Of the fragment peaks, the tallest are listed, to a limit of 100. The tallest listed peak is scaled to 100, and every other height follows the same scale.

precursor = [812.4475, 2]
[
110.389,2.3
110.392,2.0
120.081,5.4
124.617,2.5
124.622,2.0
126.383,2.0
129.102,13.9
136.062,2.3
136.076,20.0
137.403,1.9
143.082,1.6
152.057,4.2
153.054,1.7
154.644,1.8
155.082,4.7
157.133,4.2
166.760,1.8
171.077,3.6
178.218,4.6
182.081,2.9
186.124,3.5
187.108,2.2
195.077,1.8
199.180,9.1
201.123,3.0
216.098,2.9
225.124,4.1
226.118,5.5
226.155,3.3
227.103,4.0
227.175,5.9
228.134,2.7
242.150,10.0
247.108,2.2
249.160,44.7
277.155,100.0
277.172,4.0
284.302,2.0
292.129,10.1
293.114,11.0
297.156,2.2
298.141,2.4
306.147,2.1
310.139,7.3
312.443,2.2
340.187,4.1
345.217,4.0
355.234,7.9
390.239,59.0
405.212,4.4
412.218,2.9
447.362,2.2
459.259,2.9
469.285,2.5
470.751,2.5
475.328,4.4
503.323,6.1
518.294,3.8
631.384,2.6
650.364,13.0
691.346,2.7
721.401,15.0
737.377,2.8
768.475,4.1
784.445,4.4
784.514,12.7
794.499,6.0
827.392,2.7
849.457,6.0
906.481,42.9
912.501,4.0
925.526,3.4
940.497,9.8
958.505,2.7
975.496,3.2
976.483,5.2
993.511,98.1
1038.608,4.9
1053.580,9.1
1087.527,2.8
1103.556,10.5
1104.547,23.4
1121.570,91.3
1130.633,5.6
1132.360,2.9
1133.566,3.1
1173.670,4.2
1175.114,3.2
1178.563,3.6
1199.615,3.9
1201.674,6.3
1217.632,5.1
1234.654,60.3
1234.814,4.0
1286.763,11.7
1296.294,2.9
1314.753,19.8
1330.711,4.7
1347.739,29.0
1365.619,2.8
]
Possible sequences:
1. LYLLQSGQARALQY (0.99)
Modified residues: none | Formula: C74H118N20O21 | Monoisotopic mass: 1622.8780 Da | Precursor error: +1.5 ppm | Matched intensity: 77% | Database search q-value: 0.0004 | Organism: Homo sapiens | Residues whose order the peaks leave open: L1-Y2
Fragment assignments:
m/z 182.08: y1
m/z 310.14: y2
m/z 650.36: y5
m/z 721.40: y6
m/z 849.46: y7
m/z 906.48: y8
m/z 993.51: y9
m/z 1121.57: y10
m/z 1234.65: y11
m/z 1347.74: y12
m/z 277.16: b2
m/z 390.24: b3
m/z 503.32: b4
m/z 631.38: b5
m/z 1130.63: b10
m/z 1201.67: b11
m/z 1314.75: b12
m/z 292.13: y2-H2O
m/z 293.11: y2-NH3
m/z 405.21: y3-H2O
m/z 975.50: y9-H2O
m/z 976.48: y9-NH3
m/z 1103.56: y10-H2O
m/z 1104.55: y10-NH3
m/z 1217.63: y11-NH3
m/z 1330.71: y12-NH3
m/z 249.16: a2
m/z 475.33: a4
m/z 1173.67: a11
m/z 1286.76: a12
m/z 199.18: int LL-CO
m/z 216.10: int QS
m/z 227.18: int LL
m/z 242.15: int LQ
m/z 355.23: int LLQ
m/z 469.29: int RALQ
m/z 518.29: int YLLQ
m/z 136.08: Imm-Y

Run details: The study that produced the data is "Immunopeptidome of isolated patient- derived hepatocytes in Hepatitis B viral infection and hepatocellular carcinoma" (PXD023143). In terms of species, the sample is from Homo sapiens. Sample conditions: extract: HLA-I bound peptides (immunoprecipitation). These peptides were analyzed without prior protease digestion. Fragmentation by HCD; spectra measured on Orbitrap Fusion Lumos.